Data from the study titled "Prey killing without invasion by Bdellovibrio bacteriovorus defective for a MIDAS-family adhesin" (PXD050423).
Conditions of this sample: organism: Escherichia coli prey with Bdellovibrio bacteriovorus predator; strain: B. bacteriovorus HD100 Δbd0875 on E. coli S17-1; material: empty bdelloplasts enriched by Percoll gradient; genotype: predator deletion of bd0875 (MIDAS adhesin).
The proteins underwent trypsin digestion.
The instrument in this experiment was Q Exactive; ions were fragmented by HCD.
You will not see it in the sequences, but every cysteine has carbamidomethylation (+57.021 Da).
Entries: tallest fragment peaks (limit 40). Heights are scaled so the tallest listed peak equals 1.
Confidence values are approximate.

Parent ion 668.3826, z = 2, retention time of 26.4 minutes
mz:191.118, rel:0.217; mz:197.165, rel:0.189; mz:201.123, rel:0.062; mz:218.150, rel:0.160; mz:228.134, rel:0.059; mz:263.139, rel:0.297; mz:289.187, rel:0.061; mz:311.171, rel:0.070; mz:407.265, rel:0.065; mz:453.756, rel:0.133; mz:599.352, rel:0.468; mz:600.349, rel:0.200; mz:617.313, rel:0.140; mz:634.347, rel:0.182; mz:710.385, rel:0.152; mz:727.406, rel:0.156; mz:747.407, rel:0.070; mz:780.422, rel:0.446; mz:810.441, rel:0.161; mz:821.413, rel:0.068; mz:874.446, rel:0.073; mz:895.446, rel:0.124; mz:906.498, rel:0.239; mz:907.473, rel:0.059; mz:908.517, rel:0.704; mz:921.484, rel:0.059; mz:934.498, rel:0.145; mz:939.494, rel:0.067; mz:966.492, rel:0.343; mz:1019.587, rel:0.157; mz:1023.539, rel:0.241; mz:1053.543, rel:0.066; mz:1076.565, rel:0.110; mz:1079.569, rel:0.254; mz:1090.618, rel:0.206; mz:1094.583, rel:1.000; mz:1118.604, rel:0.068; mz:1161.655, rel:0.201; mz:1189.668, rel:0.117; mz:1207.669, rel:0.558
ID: KLADSGLNIIAAK plus a sodium ion in place of a proton (+21.982 Da), site not determined 0.90
Ion assignments: 201.123 is y(2)-NH3 | 218.150 is y(2) | 289.187 is y(3) | 821.413 is b(8) | 906.498 is a(9) | 934.498 is b(9) | 1023.539 is y(10) | 1076.565 is y(11)-H2O | 1094.583 is y(11) | 1207.669 is y(12)